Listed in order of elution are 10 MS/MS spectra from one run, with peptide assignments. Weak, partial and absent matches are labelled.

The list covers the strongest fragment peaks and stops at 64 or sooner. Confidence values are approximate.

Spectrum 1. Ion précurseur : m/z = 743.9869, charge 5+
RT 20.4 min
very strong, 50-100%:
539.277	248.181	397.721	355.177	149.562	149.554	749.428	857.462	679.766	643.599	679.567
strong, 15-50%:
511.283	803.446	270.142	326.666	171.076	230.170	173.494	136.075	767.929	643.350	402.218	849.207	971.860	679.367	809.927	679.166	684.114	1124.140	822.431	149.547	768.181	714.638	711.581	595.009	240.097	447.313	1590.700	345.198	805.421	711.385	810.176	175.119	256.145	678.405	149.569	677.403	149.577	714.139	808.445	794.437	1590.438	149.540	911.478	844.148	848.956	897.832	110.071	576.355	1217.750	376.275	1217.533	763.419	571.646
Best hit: (tmt)-TLSGHPFSQSLPSQHLSPSTLSMVEPPGGARQR
ID confidence: 0.20
Close rivals: (tmt)-TFLQREHQPFSLQC(cam)EAVYQ(deam)ALK(tmt)M(ox)PYR 0.20
Interpreted peaks, taking the likeliest candidate: 230.170 -> intact tag; 175.119 -> y1; 848.956 -> b14²⁺; 110.071 -> immonium H

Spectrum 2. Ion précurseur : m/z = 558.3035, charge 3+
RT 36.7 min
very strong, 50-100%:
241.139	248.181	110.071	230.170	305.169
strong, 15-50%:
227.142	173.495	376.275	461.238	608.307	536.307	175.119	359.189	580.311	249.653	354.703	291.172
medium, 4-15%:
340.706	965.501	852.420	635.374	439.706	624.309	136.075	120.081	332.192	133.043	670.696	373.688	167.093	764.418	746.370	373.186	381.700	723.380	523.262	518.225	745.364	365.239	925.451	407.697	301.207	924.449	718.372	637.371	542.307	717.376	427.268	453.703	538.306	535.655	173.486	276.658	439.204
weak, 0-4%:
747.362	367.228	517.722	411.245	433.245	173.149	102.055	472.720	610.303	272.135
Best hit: (tmt)-GH(cam)QVIEVTAYNR
ID confidence: 0.75
Interpreted peaks: 241.139 -> b2²⁺; 110.071 -> immonium H; 230.170 -> intact tag; 305.169 -> b3²⁺; 175.119 -> y1; 354.703 -> b4²⁺; 965.501 -> y8; 852.420 -> y7; 624.309 -> y5; 136.075 -> immonium Y; 723.380 -> y6; 523.262 -> y4; 411.245 -> b5²⁺; 102.055 -> immonium E; 272.135 -> y2-NH3

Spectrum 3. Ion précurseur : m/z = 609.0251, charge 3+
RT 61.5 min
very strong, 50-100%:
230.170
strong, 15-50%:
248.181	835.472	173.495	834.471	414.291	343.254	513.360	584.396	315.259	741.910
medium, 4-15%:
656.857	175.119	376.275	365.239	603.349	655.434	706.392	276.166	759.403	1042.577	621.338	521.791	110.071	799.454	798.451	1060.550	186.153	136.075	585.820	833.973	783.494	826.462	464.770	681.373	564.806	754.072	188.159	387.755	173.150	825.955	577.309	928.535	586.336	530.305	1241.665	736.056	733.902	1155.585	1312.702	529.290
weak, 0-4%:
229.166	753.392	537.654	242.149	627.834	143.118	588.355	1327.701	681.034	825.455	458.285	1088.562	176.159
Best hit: (tmt)-LAPAMSPVGQPRLTR via the M+2 peak
ID confidence: 0.55
Interpreted peaks: 230.170 -> intact tag; 414.291 -> b2; 343.254 -> b1; 315.259 -> a1; 656.857 -> y12²⁺; 175.119 -> y1; 276.166 -> y2; 621.338 -> y11²⁺; 1241.665 -> y11; 1312.702 -> y12

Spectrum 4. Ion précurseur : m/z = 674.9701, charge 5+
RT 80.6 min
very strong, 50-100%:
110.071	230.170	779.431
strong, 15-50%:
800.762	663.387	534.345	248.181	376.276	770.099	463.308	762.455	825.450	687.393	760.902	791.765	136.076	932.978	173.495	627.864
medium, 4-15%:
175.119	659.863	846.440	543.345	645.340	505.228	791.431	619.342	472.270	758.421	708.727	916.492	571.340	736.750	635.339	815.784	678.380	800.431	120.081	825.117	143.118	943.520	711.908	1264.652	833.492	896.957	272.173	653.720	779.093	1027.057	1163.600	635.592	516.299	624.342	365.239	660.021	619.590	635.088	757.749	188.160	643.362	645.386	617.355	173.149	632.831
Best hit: (tmt)-GQGVM(ox)NK(tmt)EPAVIGRPDFEHAVEASK(tmt) via the M+1 peak
ID confidence: 0.98
Matched intensity: 48%
Bonds covered: 12 of 24
Interpreted peaks: 110.071 -> immonium H; 230.170 -> intact tag; 800.762 -> b18³⁺; 663.387 -> y4; 534.345 -> y3; 376.276 -> y1; 463.308 -> y2; 762.455 -> y5; 659.863 -> b8²⁺; 543.345 -> a4; 619.342 -> internal M(ox)NK(tmt); 472.270 -> b3; 708.727 -> b16³⁺; 571.340 -> b4; 120.081 -> immonium F; 833.492 -> y6; 757.749 -> b17³⁺

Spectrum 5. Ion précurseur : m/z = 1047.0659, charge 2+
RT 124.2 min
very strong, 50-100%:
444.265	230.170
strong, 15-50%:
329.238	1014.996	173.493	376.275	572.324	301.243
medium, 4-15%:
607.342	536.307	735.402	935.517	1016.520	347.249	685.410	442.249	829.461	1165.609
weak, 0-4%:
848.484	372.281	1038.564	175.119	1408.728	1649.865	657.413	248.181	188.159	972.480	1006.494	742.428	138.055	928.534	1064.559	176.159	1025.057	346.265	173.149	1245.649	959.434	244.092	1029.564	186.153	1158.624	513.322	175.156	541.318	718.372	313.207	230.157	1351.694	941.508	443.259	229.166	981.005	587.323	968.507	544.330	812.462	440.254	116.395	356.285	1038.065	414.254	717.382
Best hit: (tmt)-VN(deam)QIGSVTESIQAC(cam)K(tmt)
ID confidence: 0.50
Close rivals: (tmt)-VN(deam)QIGSVTESLQAC(cam)K(tmt) 0.50
The sequence fits with Ile and with Leu.
Interpreted peaks, taking the likeliest candidate: 444.265 -> b2; 230.170 -> intact tag; 329.238 -> b1; 376.275 -> y1; 572.324 -> b3; 301.243 -> a1; 607.342 -> y3; 536.307 -> y2; 735.402 -> y4; 935.517 -> y6; 685.410 -> b4; 829.461 -> b6; 1165.609 -> y8; 848.484 -> y5; 1038.564 -> prec-NH3²⁺; 1408.728 -> y11; 1649.865 -> y13; 657.413 -> a4; 742.428 -> b5; 928.534 -> b7; 1064.559 -> y7; 1245.649 -> b10; 244.092 -> internal N(deam)Q; 1158.624 -> b9; 718.372 -> y4-NH3; 544.330 -> a3; 1038.065 -> prec-H2O²⁺

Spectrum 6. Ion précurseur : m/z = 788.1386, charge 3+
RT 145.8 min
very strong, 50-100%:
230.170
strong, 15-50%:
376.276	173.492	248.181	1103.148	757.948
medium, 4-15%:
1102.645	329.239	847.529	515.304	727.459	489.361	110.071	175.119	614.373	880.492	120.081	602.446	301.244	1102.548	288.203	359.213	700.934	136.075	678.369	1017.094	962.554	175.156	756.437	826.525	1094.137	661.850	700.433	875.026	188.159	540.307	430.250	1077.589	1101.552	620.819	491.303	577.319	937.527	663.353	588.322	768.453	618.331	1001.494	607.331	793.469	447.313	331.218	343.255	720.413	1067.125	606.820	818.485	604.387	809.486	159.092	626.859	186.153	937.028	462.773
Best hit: K(tmt)QQISLATQM(ox)VRMILK(tmt)
ID confidence: 0.25
Close rivals: K(tmt)QQISLATQMVRM(ox)ILK(tmt) 0.20
Too few site-determining ions to place the modification firmly.
Interpreted peaks, taking the likeliest candidate: 230.170 -> intact tag; 376.276 -> y1; 727.459 -> b4; 489.361 -> y2; 614.373 -> b3; 602.446 -> y3; 875.026 -> y13²⁺; 491.303 -> b7-NH3²⁺; 937.527 -> b14²⁺; 818.485 -> y12²⁺; 809.486 -> y12-H2O²⁺

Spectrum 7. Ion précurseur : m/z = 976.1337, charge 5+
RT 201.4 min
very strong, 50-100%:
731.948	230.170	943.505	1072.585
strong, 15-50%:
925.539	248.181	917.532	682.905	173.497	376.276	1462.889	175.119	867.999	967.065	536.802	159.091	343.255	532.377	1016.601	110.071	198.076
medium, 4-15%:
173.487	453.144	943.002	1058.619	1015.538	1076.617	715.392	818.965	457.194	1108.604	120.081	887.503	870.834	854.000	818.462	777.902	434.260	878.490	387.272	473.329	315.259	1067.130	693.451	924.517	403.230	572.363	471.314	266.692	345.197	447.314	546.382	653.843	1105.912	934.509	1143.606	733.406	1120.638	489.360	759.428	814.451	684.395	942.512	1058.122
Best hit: (tmt)-GFPEVTFK(tmt)PSSVVVVTWENVAPYQGPGK(tmt)DPAQEDK(tmt)R via the M+1 peak
ID confidence: 0.75
Close rivals: (tmt)-GFPEVTFK(tmt)PSSVVVVTWEN(deam)VAPYQGPGK(tmt)DPAQEDK(tmt)R 0.05; (tmt)-GFPEVTFK(tmt)PSSVVVVTWENVAPYQ(deam)GPGK(tmt)DPAQEDK(tmt)R 0.05
The extra dalton could be deamidation or an isotope peak.
Interpreted peaks, taking the likeliest candidate: 230.170 -> intact tag; 917.532 -> b13²⁺; 682.905 -> b8²⁺; 175.119 -> y1; 867.999 -> b12²⁺; 967.065 -> b14²⁺; 536.802 -> y7²⁺; 159.091 -> immonium W; 532.377 -> y2; 1016.601 -> b15²⁺; 1058.619 -> b16-NH3²⁺; 1015.538 -> y14-NH3²⁺; 715.392 -> y15³⁺; 818.965 -> b11²⁺ iso1; 120.081 -> immonium F; 818.462 -> b11²⁺; 434.260 -> b2; 878.490 -> y12²⁺; 1067.130 -> b16²⁺; 266.692 -> y2²⁺; 759.428 -> b5; 1058.122 -> b16-H2O²⁺

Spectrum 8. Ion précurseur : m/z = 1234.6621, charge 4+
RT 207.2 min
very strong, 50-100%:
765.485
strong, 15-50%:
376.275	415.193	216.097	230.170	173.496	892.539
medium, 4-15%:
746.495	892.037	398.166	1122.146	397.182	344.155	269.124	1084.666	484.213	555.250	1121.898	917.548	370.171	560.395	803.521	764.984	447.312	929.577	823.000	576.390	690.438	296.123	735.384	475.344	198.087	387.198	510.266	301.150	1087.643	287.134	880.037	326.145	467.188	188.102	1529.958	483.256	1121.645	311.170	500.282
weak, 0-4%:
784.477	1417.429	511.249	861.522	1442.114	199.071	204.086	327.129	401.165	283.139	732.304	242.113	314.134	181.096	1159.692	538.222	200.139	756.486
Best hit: NTAGAISAPSESTETIIC(cam)K(tmt)DEYEAPTIVLDPTIK(tmt)DGLTVK(tmt)
ID confidence: 0.90
Matched intensity: 62%
Bonds covered: 13 of 39
Interpreted peaks: 765.485 -> y10²⁺; 376.275 -> y1; 415.193 -> b5; 216.097 -> b2; 230.170 -> intact tag; 746.495 -> y5; 398.166 -> b5-NH3; 397.182 -> b5-H2O; 344.155 -> b4; 269.124 -> b3-H2O; 1084.666 -> y16²⁺; 823.000 -> y11²⁺; 576.390 -> y3; 296.123 -> internal PSE-H2O; 475.344 -> y2; 198.087 -> b2-H2O; 387.198 -> a5; 510.266 -> b6-H2O; 301.150 -> internal TAGA; 287.134 -> b3; 326.145 -> b4-H2O; 188.102 -> a2; 1529.958 -> y10; 784.477 -> internal PTIK(tmt)D; 1417.429 -> y32³⁺; 511.249 -> b6-NH3; 861.522 -> y6; 199.071 -> b2-NH3; 327.129 -> b4-NH3; 401.165 -> internal PSES; 314.134 -> internal PSE; 756.486 -> y10-H2O²⁺

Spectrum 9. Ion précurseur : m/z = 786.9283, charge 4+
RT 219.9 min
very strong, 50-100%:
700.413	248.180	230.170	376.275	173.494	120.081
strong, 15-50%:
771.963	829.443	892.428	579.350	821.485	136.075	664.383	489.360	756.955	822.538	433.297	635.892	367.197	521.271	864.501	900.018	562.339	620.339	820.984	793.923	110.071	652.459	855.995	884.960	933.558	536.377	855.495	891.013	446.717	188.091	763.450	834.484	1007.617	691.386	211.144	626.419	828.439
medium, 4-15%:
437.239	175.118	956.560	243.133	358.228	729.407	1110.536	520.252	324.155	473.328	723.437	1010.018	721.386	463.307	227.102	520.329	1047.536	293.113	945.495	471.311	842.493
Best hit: (tmt)-DM(ox)ETIGFAVYEVPPELVGQPVHLK(tmt) via the M+2 peak
ID confidence: 0.90
Matched intensity: 31%
Bonds covered: 9 of 23
Interpreted peaks: 230.170 -> intact tag; 376.275 -> y1; 120.081 -> immonium F; 771.963 -> y12²⁺; 892.428 -> b6; 136.075 -> immonium Y; 489.360 -> y2; 822.538 -> y5; 110.071 -> immonium H; 763.450 -> y12-NH3²⁺; 1007.617 -> y7; 626.419 -> y3; 437.239 -> internal PPEL; 1110.536 -> b8; 324.155 -> internal PPE; 723.437 -> y11²⁺

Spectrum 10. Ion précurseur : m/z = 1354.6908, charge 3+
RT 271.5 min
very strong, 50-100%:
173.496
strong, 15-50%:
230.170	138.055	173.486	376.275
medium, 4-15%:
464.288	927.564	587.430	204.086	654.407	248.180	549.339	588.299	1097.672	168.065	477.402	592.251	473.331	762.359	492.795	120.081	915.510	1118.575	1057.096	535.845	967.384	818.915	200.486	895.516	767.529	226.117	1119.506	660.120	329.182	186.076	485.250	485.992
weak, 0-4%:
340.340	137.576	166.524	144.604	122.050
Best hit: (tmt)-K(tmt)PQN(deam)GIPLPPQIFNEEQYC(cam)GDFDSFFSAK(tmt)
ID confidence: 0.90
Matched intensity: 32%
Bonds covered: 7 of 28
Interpreted peaks: 230.170 -> intact tag; 376.275 -> y1; 464.288 -> b4²⁺; 927.564 -> b4; 587.430 -> b1; 654.407 -> b8²⁺; 549.339 -> b6²⁺; 1097.672 -> b6; 492.795 -> b5²⁺; 120.081 -> immonium F; 915.510 -> y6

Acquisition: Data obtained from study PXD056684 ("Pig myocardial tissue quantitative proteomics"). Sample source (organism): Sus scrofa domesticus. Recorded for this sample: strain: Large White; material: myocardial tissue. Protease used: trypsin. Spectra were recorded on Orbitrap Fusion using HCD fragmentation.